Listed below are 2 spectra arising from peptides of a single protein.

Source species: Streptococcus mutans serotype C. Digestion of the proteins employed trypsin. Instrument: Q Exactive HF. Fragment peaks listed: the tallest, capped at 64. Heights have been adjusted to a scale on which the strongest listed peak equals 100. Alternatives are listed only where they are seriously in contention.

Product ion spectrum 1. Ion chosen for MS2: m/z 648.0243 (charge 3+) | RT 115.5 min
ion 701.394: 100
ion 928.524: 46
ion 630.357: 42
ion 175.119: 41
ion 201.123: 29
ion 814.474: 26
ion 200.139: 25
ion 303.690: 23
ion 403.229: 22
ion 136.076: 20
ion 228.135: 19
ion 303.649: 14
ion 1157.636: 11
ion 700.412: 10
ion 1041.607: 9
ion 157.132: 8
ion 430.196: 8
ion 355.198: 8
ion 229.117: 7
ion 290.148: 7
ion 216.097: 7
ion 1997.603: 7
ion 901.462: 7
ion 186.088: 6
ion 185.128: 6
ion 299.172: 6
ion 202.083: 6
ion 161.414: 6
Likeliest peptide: LSTAVSNLDINIANILN(deam)R
Estimated confidence: 99%
Alternative assignments: none close
Marked peaks: 157.13 = internal-IA-CO | 175.12 = y1 | 185.13 = internal-IA | 186.09 = internal-AN | 200.14 = internal-NL-CO | 201.12 = b2 | 202.08 = internal-SN | 228.14 = internal-NL | 229.12 = internal-LD | 290.15 = y2 | 299.17 = internal-NIA | 355.20 = b4-H2O | 403.23 = y3 | 430.20 = internal-SNLD | 630.36 = y5 | 701.39 = y6 | 814.47 = y7 | 901.46 = b9 | 928.52 = y8 | 1041.61 = y9

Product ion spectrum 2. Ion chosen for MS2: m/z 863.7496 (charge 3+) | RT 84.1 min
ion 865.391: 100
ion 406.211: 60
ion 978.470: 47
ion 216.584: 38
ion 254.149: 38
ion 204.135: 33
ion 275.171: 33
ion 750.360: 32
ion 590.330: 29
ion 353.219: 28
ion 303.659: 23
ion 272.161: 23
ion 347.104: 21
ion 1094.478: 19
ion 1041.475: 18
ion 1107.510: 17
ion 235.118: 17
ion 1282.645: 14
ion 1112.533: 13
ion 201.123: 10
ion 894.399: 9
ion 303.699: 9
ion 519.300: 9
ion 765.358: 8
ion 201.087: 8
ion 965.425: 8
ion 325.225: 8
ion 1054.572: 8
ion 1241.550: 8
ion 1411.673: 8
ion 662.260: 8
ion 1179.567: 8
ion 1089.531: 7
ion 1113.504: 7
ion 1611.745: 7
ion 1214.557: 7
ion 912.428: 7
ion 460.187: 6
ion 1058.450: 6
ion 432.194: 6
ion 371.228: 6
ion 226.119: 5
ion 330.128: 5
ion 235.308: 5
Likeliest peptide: GITVFPHVGGSTEEAELN(deam)C(cam)AIMAGK
Estimated confidence: 99%
Alternative assignments: none close
Marked peaks: 201.09 = internal-EA | 201.12 = internal-TV | 204.14 = y2 | 235.12 = internal-PH | 254.15 = b3-H2O | 272.16 = b3 | 275.17 = y3 | 330.13 = internal-EEA | 347.10 = internal-N(deam)C(cam)A | 353.22 = b4-H2O | 371.23 = b4 | 406.21 = y4 | 460.19 = internal-LN(deam)C(cam)A | 519.30 = y5 | 590.33 = y6 | 750.36 = y7 | 865.39 = y8 | 978.47 = y9 | 1107.51 = y10 | 1282.65 = b13 | 1411.67 = b14 | 1611.75 = b16

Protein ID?
D-3-phosphoglycerate dehydrogenase (IGS65_000500, A0AAX1K2S6).

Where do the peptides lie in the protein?
GITVFPHVGGSTEEAELNCAIMAGK (265-289), LSTAVSNLDINIANILNR (333-350).

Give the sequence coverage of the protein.
Sequence coverage is 11% (43 of 393 residues).